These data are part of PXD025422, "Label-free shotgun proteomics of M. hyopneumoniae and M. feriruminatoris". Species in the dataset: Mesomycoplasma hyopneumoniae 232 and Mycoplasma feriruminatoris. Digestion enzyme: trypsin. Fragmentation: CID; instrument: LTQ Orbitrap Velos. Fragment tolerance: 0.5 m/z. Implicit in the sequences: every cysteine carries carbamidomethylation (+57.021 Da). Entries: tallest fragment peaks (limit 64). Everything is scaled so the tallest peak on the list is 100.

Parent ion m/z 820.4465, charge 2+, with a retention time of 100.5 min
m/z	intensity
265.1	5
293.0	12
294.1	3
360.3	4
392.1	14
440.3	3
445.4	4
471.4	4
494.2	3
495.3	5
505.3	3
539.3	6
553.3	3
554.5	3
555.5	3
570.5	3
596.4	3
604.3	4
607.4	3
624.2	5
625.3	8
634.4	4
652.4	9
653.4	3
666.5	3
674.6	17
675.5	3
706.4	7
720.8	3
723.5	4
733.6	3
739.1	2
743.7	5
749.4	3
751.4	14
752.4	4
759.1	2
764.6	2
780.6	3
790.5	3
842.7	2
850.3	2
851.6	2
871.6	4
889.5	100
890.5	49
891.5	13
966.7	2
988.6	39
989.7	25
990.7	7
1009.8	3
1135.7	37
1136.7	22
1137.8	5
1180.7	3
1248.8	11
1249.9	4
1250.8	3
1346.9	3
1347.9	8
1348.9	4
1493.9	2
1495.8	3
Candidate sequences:
1. YEVLFVPTHFIFK (high, 99%)
Modifications: none
Molecular formula: C84H118N16O18
Mass error: -1.6 ppm
Explained intensity: 76%
Observed mass: 1638.878 Da
Order not shown by the fragments: P7-I11
Peak identities: 265.1 -> a2; 293.0 -> b2; 392.1 -> b3; 445.4 -> y7 2+; 505.3 -> b4; 625.3 -> y10 2+; 634.4 -> b5-H2O; 652.4 -> b5; 653.4 -> b5 isotope; 674.6 -> y11 2+; 723.5 -> a6; 733.6 -> b6-H2O; 739.1 -> y12 2+; 751.4 -> b6; 752.4 -> b6 isotope; 871.6 -> y7-H2O; 889.5 -> y7; 890.5 -> y7 isotope; 988.6 -> y8; 989.7 -> y8 isotope; 1135.7 -> y9; 1136.7 -> y9 isotope; 1248.8 -> y10; 1249.9 -> y10 isotope; 1346.9 -> b11; 1347.9 -> y11; 1348.9 -> y11 isotope; 1493.9 -> b12